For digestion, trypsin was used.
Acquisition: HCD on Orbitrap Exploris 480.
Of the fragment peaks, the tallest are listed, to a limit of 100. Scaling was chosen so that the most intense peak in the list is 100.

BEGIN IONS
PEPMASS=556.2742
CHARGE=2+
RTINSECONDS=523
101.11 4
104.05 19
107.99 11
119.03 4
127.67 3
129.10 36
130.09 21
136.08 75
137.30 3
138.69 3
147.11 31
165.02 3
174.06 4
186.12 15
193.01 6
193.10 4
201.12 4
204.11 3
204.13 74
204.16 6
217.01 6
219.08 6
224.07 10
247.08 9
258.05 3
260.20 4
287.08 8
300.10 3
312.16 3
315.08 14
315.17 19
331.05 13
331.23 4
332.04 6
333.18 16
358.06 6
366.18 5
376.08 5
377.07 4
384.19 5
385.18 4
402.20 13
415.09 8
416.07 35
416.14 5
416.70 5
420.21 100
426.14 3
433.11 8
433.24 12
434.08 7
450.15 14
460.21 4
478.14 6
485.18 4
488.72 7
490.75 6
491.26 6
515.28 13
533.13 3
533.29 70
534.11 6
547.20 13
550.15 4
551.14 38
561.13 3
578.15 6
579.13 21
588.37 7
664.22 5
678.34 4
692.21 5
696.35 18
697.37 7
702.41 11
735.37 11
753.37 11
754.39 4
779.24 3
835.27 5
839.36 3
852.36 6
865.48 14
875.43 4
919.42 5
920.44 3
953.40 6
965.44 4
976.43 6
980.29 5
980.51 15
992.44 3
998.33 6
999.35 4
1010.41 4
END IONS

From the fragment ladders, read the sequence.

A precursor at m/z 556.2742 with charge 2+ means a neutral mass of 1110.534 Da.

The y ions, taken from the C-terminus, build up from water plus a proton (19.018):
y1 147.11: +128.09 = K
y2 260.20: +113.09 = L/I
y3 331.23: +71.03 = A
y5 588.37: +257.14 = a gap that may be E + K, or R + T (this step gives no order)
y6 702.41: +114.04 = N
y7 865.48: +163.07 = Y
y8 980.51: +115.03 = D
From the last y ion up to MH+: 131.03 = M

Take a proton (1.007) as the start and read the b series from the N-terminus:
b2 247.08: +246.07 = a gap that may be D + M (this step gives no order)
b ion 852.36: +605.28 = residues left unassigned
b ion 965.44: +113.08 = L/I
Going from the last b ion to the whole peptide (MH+ minus water): 128.09 = K

These singly charged ions give only part of the sequence: MDYN[257.14]ALK. L stands for leucine or isoleucine, which have the same mass.

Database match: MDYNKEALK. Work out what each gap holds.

- KE: calculated 257.138, observed 257.14
Total: 1110.538 Da calculated, 1110.534 Da from the precursor.

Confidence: 0.99
Fragment ions: 147.11 y1, 260.20 y2, 331.23 y3, 588.37 y5, 702.41 y6, 865.48 y7, 433.24 y7++, 980.51 y8, 490.75 y8++, 247.08 b2, 852.36 b7, 965.44 b8, 129.10 y1-H2O, 130.09 y1-NH3, 219.08 a2, 101.11 immonium K, 104.05 immonium M, 136.08 immonium Y, 491.26 y8++ 13C